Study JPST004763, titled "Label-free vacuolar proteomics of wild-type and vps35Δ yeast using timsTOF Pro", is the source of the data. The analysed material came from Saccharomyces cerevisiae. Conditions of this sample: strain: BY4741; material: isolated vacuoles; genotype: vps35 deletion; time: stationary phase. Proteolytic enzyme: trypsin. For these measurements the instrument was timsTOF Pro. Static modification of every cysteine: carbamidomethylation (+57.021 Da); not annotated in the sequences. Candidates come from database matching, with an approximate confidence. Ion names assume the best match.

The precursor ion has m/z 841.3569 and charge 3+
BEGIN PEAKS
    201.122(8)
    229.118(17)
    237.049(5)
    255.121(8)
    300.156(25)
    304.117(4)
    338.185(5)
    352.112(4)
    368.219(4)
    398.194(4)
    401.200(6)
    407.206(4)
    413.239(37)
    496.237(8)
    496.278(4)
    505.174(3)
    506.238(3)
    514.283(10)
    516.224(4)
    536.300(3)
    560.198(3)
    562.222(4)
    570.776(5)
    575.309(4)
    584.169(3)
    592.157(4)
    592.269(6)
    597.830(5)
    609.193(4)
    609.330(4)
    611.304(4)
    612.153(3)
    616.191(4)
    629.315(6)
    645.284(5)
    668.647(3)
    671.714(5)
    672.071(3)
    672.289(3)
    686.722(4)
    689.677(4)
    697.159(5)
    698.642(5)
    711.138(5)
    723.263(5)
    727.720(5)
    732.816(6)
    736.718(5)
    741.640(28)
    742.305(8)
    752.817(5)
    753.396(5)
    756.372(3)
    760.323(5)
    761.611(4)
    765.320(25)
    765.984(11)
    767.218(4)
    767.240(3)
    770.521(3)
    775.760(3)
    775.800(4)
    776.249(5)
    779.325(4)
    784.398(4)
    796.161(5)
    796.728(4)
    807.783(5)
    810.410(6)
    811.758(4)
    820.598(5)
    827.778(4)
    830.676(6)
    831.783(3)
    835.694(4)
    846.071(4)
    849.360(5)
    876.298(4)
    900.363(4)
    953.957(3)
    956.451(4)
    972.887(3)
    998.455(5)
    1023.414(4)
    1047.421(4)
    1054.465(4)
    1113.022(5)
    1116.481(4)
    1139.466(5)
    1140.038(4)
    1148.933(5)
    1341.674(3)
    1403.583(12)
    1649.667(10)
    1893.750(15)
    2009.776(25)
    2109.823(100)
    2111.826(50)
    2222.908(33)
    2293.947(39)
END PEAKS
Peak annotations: y5 at 609.330, y7 +SG at 753.396, y8 +G at 810.410, y13 at 1403.583, y15 +VM[Oxidation] at 1649.667, y17 +DE at 1893.750, y19 +TD at 2109.823, y20 +I at 2222.908, y20(3+) at 741.640, y21 +A at 2293.947, y21(3+) at 765.320, b2 +DI at 229.118, b3 +A at 300.156, b4 +I at 413.239, b5 +T at 514.283, b6 +D at 629.315, b5-18 at 496.278, b6-18 at 611.304, a2 at 201.122, internal-AITD at 401.200
Candidate sequences:
- DIAITDDEVM[Oxidation]M[Oxidation]DSDEGSGLDPHK | 0.99
Share of listed intensity explained: 48% | Cleavages seen: 10 of 22 | Source protein: Congo red hypersensitive protein 2 (UTR2, P32623) | Protein's organism: Saccharomyces cerevisiae